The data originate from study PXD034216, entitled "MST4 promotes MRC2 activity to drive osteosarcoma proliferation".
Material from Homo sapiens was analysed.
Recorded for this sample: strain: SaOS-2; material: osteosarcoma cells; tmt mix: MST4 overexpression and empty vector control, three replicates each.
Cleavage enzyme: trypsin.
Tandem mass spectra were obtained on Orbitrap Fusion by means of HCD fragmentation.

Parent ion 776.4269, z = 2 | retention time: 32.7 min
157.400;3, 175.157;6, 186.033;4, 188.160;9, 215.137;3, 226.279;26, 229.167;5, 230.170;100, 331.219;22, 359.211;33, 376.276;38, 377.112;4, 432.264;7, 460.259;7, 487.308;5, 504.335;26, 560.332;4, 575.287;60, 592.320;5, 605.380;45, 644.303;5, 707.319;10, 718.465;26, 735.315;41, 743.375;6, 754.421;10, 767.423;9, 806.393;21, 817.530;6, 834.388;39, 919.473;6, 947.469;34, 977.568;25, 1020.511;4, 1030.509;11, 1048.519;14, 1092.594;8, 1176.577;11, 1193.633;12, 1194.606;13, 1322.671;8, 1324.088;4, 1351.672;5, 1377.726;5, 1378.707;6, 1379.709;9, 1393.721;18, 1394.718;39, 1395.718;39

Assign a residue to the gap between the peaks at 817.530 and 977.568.
The interval measures 160.038 and matches cysteine (C) with carbamidomethylation, residue mass 160.031.

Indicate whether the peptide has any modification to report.
Yes, a TMT 6/10/11-plex tag on the N-terminus, carbamidomethylation on C4 and a TMT 6/10/11-plex tag on K9.

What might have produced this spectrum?
* [TMT6plex]-ETDC[Carbamidomethyl]VLTQK[TMT6plex]	high

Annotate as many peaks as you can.
cleaved tag at 230.170 | b3 at 575.287 | y3 at 605.380 | b4 at 735.315 | b5 at 834.388 | y1 at 376.276 | b6 at 947.469 | b1 at 359.211 | y4 at 718.465 | y2 at 504.335 | y6 at 977.568 | a1 at 331.219 | a5 at 806.393 | b7 at 1048.519 | y8 at 1193.633 | b7-H2O at 1030.509 | b8 at 1176.577 | a4 at 707.319 | precursor-H2O²⁺ at 767.423 | y7 at 1092.594 | b2 at 460.259 | a2 at 432.264 | y5 at 817.530 | a6 at 919.473 | y2-NH3 at 487.308 | int(TDC[Carbamidomethyl]) at 377.112 | int(LT) at 215.137

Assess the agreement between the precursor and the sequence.
That is an error of +0.8 ppm, since the calculated m/z is 776.4263.

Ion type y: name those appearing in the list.
y1, y2, y3, y4, y5, y6, y7 and y8.

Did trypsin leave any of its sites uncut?
No missed cleavages.